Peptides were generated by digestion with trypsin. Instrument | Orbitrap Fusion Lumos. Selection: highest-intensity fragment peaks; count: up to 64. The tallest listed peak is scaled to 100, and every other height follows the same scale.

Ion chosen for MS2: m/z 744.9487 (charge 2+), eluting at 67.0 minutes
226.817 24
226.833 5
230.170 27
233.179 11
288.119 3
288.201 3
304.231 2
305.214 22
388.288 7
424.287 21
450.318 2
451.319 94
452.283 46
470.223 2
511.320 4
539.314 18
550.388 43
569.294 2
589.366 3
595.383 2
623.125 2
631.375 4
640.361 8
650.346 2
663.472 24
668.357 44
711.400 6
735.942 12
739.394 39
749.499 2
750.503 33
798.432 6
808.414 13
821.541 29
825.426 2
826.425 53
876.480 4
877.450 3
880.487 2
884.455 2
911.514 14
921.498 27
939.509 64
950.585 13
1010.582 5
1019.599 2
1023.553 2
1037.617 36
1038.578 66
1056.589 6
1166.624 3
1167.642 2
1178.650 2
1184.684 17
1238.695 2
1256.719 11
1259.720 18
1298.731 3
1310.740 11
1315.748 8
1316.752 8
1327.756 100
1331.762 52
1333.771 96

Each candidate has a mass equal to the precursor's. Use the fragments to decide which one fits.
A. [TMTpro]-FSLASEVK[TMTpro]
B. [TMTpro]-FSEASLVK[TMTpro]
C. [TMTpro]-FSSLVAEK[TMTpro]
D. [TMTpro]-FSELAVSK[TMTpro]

Candidate B. b and y ions matched: 8 for A, 14 for B, 6 for C and 8 for D.

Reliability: very high
Annotated peaks: 288.119 is int(SEA); 305.214 is intact tag; 424.287 is a(1); 451.319 is y(1); 452.283 is b(1); 511.320 is a(2); 539.314 is b(2); 550.388 is y(2); 640.361 is a(3); 650.346 is b(3)-18; 663.472 is y(3); 668.357 is b(3); 711.400 is a(4); 735.942 is precursor-18^2+; 739.394 is b(4); 750.503 is y(4); 798.432 is a(5); 808.414 is b(5)-18; 821.541 is y(5); 826.425 is b(5); 911.514 is a(6); 921.498 is b(6)-18; 939.509 is b(6); 950.585 is y(6); 1010.582 is a(7); 1019.599 is y(7)-18; 1037.617 is y(7); 1038.578 is b(7)